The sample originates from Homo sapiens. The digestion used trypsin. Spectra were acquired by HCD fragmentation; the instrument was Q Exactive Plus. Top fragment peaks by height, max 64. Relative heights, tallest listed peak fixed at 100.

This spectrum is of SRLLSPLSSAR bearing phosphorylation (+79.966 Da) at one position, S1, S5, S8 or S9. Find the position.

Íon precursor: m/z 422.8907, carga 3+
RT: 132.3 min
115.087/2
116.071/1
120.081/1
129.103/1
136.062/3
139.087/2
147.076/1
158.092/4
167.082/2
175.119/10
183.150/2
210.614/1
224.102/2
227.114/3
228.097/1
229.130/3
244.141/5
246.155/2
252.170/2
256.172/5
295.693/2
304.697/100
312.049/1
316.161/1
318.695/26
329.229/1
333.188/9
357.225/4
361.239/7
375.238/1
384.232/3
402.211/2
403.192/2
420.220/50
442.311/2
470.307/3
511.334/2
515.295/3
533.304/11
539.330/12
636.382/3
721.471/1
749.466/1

There is a fit between y4++ at 210.614, y4+ at 420.220 and y5+ at 533.304 and S5, and none between y4++ at 210.614, y4+ at 420.220 and y5+ at 533.304 and S8. Fits S5, not S1: b2+ at 244.141, b3+ at 357.225 and b4+ at 470.307. The fragment evidence, y3+ at 333.188, y4+ at 420.220 and y5+ at 533.304, agrees with S5 but not with S9. Site: S5. Peptide: SRLLS[+79.9663]PLSSAR.

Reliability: very strong, 99%
Peak labels: 420.220 is y4+, 318.695 is b6-H3PO4++, 539.330 is b5-H3PO4+, 533.304 is y5+, 175.119 is y1+, 333.188 is y3+, 244.141 is b2+, 357.225 is b3+, 158.092 is y1-NH3+, 227.114 is b2-NH3+, 229.130 is y2-NH3+, 636.382 is b6-H3PO4+, 515.295 is y5-H2O+, 470.307 is b4+, 403.192 is y4-NH3+, 246.155 is y2+, 442.311 is a4+, 402.211 is y4-H2O+, 749.466 is b7-H3PO4+, 316.161 is y3-NH3+, 375.238 is b7-H3PO4++, 329.229 is a3+, 210.614 is y4++